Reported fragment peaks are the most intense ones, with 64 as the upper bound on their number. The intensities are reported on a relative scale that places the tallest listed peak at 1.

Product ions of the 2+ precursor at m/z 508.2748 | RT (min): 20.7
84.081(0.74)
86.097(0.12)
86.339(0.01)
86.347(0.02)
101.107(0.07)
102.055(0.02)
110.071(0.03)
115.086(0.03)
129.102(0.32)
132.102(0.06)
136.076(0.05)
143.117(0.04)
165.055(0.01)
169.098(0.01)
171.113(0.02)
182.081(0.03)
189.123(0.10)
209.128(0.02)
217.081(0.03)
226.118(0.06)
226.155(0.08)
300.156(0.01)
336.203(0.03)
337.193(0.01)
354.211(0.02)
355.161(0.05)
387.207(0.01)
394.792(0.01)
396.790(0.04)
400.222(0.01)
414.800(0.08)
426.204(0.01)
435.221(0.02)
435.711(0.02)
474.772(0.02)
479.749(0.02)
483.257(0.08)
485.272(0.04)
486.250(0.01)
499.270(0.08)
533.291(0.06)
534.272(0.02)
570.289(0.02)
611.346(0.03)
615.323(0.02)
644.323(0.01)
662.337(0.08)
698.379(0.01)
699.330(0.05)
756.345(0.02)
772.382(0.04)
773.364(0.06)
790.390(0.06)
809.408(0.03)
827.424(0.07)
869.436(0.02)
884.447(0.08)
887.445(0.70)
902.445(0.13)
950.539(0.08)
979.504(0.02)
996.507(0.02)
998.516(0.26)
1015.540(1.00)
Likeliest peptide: KPQEKSEGL (99%)
Modifications: none
Measured neutral mass: 1014.535 Da
Ion assignments:
precursor: 1015.540
Imm-K-NH3: 84.081
y8: 887.445
Imm-L/I: 86.097
y2: 189.123
y6: 662.337
b4: 483.257
b8: 884.447
precursor-H2O^2: 499.270
b2: 226.155
b7: 827.424
a1: 101.107
y1: 132.102
y7: 790.390
y5: 533.291
y7-NH3: 773.364
internal-PQE: 355.161
internal-PQEKSE: 699.330
y7-H2O: 772.382
b3-H2O: 336.203
b7-H2O: 809.408
b5: 611.346
y8-H2O: 869.436
y8-NH3^2: 435.711
internal-PQEKS: 570.289
b2-NH3: 209.128
y8-H2O^2: 435.221
Imm-E: 102.055
b3: 354.211
y2-H2O: 171.113
y3-H2O: 300.156
y6-H2O: 644.323
b6: 698.379

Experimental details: Biological source: Homo sapiens. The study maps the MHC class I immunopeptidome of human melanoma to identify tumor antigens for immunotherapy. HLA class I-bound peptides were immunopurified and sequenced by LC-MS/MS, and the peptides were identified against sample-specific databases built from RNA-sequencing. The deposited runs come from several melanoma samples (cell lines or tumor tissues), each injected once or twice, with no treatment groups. The sample: extract: MHC class I immunoprecipitated peptides. Note that the peptides were measured with no protease digestion. Data were collected on orbitrap.